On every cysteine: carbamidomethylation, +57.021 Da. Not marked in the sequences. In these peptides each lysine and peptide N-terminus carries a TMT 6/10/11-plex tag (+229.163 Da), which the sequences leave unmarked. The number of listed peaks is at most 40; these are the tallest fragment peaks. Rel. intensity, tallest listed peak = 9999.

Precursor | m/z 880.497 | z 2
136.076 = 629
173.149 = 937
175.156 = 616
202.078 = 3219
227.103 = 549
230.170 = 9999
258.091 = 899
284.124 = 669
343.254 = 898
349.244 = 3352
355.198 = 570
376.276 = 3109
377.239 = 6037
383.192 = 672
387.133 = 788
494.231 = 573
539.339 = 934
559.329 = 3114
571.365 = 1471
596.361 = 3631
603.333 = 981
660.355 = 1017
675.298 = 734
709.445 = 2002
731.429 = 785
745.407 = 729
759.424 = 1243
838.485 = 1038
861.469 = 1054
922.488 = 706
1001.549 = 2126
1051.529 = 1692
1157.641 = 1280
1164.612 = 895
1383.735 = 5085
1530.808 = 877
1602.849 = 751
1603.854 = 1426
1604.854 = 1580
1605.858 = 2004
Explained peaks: {"376.276": "y1 +K", "861.469": "y5", "343.254": "b1 +L", "571.365": "b3 +ID", "230.170": "intact tag"}
Peptide: LIDLTNPEQMK
ID confidence: tentative, 40%
Close rivals: none close
Precursor neutral mass: 1758.979 Da

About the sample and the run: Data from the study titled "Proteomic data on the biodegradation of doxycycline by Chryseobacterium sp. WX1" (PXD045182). The specimen is from Chryseobacterium sp. P567. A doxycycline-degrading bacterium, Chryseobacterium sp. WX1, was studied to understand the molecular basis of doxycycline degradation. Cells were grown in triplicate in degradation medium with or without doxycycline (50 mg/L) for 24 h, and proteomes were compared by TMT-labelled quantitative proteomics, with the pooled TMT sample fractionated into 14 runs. Conditions of this sample: strain: WX1; material: cells; time: 24 h; medium: doxycycline degradation medium. Proteins were proteolysed with trypsin. Setup: Orbitrap Exploris 480, HCD.